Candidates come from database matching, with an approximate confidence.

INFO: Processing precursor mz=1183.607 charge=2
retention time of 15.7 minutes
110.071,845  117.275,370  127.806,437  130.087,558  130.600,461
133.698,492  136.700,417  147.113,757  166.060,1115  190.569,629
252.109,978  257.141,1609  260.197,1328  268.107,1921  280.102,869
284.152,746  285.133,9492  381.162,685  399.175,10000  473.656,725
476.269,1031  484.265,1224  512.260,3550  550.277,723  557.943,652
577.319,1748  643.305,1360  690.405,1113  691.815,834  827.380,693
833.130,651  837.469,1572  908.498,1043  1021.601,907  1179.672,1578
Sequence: FHNIMSNETIGTLAFLTSEIK - 0.99
Mods: none
Elemental formula: C106H168N26O33S
Theoretical neutral mass: 2365.1988 Da
Explained intensity: 78%
Bonds covered: 13 of 20
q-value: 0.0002
Observed mass: 2365.199 Da
Order taken from the database: F1-H2, S6-I10, G11-T12, S18-E19
Annotated peaks:
399.175: b3
285.133: b2
512.260: b4
577.319: y5
257.141: a2
1179.672: y11
837.469: y7
643.305: b5
260.197: y2
484.265: a4
690.405: y6
908.498: y8
476.269: y4
252.109: internal HN
1021.601: y9
110.071: imm(H)
147.113: y1
381.162: b3-H2O
130.087: y1-NH3

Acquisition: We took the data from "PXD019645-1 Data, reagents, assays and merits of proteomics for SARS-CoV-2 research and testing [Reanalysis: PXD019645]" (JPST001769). Proteolysis: trypsin. The mass spectrometer was Orbitrap Fusion Lumos.